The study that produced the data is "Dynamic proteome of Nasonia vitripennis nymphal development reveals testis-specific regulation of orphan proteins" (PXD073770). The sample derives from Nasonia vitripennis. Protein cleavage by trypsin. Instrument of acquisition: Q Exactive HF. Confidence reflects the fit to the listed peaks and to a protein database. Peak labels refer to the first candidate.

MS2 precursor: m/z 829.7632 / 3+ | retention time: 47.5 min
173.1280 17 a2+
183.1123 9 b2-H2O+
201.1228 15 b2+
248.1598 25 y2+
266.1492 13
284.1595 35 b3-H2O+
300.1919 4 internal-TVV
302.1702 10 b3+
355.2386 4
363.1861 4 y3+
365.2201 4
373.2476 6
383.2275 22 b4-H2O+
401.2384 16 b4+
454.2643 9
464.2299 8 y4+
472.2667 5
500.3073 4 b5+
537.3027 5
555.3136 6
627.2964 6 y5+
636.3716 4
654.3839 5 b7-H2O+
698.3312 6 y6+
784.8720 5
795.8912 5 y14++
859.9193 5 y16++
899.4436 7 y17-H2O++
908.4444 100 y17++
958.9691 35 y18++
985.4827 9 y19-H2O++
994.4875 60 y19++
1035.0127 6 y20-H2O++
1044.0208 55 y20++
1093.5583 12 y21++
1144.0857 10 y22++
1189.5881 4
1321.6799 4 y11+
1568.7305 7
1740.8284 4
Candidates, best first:
#1 VTTVVATPGAGPDRPQEIAYTDTK: confident
Formula: C108H175N29O38; Monoisotopic mass: 2486.2653 Da; Bonds covered: 14 of 23; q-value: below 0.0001; Taxon: Nasonia vitripennis; Measured neutral mass: 2486.268 Da; Residues whose order the peaks leave open: V1-T2, G9-A10, G11-D13, R14-I18, T23-K24